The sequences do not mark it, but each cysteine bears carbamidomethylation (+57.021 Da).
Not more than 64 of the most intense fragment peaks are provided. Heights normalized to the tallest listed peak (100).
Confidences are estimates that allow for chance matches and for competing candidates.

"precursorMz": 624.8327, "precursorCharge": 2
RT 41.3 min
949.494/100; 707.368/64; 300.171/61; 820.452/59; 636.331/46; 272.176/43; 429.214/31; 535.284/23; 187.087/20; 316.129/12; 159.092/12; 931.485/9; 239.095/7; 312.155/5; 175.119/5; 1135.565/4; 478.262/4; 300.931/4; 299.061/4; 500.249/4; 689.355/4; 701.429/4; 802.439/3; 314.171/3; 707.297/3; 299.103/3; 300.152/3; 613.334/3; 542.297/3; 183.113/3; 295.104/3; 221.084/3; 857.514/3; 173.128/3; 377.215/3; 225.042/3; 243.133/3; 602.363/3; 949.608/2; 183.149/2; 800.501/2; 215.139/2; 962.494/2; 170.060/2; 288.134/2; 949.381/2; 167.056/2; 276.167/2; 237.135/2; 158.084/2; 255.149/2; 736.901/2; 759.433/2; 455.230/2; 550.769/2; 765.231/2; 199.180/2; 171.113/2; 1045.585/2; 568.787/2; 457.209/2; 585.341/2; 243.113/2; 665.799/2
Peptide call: LWELATGTTTR (prob. 99%)
Modifications: none; Formula: C55H89N15O18; Theoretical neutral mass: 1247.6510 Da; Cleavages seen: 10 of 10; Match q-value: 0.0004; Measured neutral mass: 1247.651 Da; Stretches of unproven order: none
Annotation: 175.119 -> y(1); 276.167 -> y(2); 377.215 -> y(3); 478.262 -> y(4); 535.284 -> y(5); 636.331 -> y(6); 707.368 -> y(7); 820.452 -> y(8); 949.494 -> y(9); 1135.565 -> y(10); 300.171 -> b(2); 429.214 -> b(3); 542.297 -> b(4); 613.334 -> b(5); 689.355 -> y(7)-H2O; 802.439 -> y(8)-H2O; 931.485 -> y(9)-H2O; 272.176 -> a(2); 585.341 -> a(5); 215.139 -> internal EL-CO; 243.133 -> internal EL; 288.134 -> internal WE-CO; 314.171 -> internal ELA; 316.129 -> internal WE; 500.249 -> internal WELA; 159.092 -> imm(W)

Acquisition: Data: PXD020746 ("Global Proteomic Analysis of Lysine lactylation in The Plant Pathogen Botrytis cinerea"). Sample conditions: organism: Botrytis cinerea; strain: B05.10; material: mycelium; genotype: wild type; medium: YEPD; extract: anti-lactyllysine enriched tryptic peptides. Peptides were generated by digestion with trypsin. Acquisition details: instrument Q Exactive HF, fragmentation HCD.